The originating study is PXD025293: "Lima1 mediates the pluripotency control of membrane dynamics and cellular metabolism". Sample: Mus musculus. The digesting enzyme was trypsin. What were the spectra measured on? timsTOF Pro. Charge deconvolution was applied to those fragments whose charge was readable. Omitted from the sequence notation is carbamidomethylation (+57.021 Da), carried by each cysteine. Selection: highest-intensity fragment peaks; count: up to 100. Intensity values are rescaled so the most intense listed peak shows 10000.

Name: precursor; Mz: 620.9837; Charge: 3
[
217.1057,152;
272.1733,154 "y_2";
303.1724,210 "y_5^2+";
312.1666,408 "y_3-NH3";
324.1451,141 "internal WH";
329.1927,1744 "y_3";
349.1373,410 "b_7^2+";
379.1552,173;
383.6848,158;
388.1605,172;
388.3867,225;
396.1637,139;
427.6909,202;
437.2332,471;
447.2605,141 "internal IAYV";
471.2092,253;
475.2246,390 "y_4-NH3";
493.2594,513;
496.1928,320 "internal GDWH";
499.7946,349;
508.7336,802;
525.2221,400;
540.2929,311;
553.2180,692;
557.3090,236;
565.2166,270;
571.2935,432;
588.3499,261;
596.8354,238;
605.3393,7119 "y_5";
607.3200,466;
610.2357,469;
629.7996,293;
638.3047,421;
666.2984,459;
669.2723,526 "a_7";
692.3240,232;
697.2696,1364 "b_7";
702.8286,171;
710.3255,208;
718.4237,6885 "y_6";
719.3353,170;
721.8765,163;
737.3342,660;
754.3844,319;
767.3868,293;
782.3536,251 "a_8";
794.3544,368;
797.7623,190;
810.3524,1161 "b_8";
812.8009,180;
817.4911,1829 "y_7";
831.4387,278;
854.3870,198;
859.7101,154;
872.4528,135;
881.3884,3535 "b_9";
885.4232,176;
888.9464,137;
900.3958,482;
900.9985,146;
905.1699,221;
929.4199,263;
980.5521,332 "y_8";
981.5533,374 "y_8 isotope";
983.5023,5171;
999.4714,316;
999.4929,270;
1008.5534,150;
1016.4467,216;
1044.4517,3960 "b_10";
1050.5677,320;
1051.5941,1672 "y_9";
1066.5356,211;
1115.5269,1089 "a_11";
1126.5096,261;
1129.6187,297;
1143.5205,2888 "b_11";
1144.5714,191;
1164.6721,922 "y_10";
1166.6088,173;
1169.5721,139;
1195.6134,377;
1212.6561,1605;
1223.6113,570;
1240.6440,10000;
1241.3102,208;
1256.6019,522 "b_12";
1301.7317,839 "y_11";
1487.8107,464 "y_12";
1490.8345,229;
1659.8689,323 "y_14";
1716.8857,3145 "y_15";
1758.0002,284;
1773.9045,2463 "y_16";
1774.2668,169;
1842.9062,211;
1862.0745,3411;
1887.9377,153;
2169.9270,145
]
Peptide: SGGGDWHIAYVLLYGPR
Confidence: confident
Competing matches: none
Modifications: none | Theoretical neutral mass: 1859.9319 Da | Precursor mass error: -1.4 ppm | Explained intensity: 54% | Bond coverage: 13 of 16 | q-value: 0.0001 | From protein: Ubiquitin carboxyl-terminal hydrolase 14 (Usp14, Q9JMA1) | Taxon: Mus musculus | Specificity: one end was not made by the enzyme